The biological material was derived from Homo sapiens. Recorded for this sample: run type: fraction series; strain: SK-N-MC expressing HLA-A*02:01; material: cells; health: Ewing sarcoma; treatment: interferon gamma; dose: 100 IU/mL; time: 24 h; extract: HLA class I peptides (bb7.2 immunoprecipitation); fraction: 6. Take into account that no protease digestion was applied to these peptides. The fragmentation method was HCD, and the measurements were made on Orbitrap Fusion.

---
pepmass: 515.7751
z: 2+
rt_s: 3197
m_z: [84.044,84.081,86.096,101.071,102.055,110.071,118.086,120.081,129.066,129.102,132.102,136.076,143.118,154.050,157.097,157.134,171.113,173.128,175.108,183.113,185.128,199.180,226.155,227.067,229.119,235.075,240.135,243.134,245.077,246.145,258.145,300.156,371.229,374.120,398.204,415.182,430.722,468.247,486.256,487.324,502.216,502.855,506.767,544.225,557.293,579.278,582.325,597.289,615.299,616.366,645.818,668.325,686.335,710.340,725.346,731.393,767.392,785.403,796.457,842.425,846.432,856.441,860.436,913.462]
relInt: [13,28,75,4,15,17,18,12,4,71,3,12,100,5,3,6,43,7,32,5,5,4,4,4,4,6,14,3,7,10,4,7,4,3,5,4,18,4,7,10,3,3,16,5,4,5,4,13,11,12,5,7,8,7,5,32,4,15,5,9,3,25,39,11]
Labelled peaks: {"y1": 118.086, "y2": 175.108, "y3": 246.145, "y5": 487.324, "y6": 616.366, "y7": 731.393, "y8": 860.436, "y8^2": 430.722, "b2": 171.113, "b3": 300.156, "b4": 415.182, "b5": 544.225, "b7": 785.403, "b8": 856.441, "b9": 913.462, "y2-H2O": 157.097, "y8-H2O": 842.425, "b7-H2O": 767.392, "a2": 143.118, "parent-H2O^2": 506.767, "AG-CO internal": 101.071, "AG internal": 129.066, "IA-CO internal": 157.134, "IA internal": 185.128, "ED-H2O internal": 227.067, "EK-H2O internal": 240.135, "LE internal": 243.134, "ED internal": 245.077, "EK internal": 258.145, "EKI internal": 371.229, "EDE internal": 374.120, "DEKI internal": 486.256, "EDEK internal": 502.216, "imm E-H2O": 84.044, "imm K-NH3": 84.081, "imm L/I": 86.096, "imm E": 102.055}
Possible sequences:
1. GLEDEKIAGV [0.99]
PTMs: none | Molecular formula: C44H75N11O17 | Theoretical neutral mass: 1029.5342 Da | Precursor mass error: +1.4 ppm | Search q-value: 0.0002 | Neutral mass: 1029.536 Da | Order not shown by the fragments: G1-L2, K6-I7